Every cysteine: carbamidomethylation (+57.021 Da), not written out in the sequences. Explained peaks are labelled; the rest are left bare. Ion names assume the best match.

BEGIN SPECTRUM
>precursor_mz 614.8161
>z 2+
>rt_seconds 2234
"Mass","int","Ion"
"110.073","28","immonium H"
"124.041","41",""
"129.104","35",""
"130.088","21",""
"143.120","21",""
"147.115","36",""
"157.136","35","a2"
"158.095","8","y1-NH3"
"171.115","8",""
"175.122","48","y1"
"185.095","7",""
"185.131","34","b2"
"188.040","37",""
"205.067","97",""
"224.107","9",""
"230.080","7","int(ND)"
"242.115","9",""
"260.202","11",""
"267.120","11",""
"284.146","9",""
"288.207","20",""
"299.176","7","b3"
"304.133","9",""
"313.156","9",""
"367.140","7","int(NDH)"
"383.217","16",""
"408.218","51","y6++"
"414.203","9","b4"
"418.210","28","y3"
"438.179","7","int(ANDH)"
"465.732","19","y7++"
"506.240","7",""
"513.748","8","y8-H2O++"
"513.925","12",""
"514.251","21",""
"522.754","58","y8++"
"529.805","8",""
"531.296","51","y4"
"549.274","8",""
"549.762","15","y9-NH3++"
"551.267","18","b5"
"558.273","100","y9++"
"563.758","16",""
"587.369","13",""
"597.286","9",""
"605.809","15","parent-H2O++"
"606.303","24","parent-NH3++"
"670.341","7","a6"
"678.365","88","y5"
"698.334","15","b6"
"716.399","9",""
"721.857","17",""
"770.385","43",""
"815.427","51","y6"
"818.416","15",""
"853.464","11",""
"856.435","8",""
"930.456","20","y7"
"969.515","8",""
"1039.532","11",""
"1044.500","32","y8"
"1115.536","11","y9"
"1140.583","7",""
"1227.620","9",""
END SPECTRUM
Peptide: IANDHFINER
How sure: 99%
PTMs: none; Chemical formula: C53H81N17O17; Monoisotopic mass: 1227.5996 Da; Error: +14.6 ppm; Bonds covered: 8 of 9; Source protein: Phosphate-specific transport system accessory protein PhoU (phoU, A0A2R7ZYM6); Species: Carnobacterium divergens

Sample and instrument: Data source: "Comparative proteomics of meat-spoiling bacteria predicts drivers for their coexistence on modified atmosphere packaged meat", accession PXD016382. Sample conditions: material: bacterial cells; medium: meat simulation medium; time: exponential growth phase. enzyme=trypsin. These are HCD spectra acquired on Q Exactive HF-X.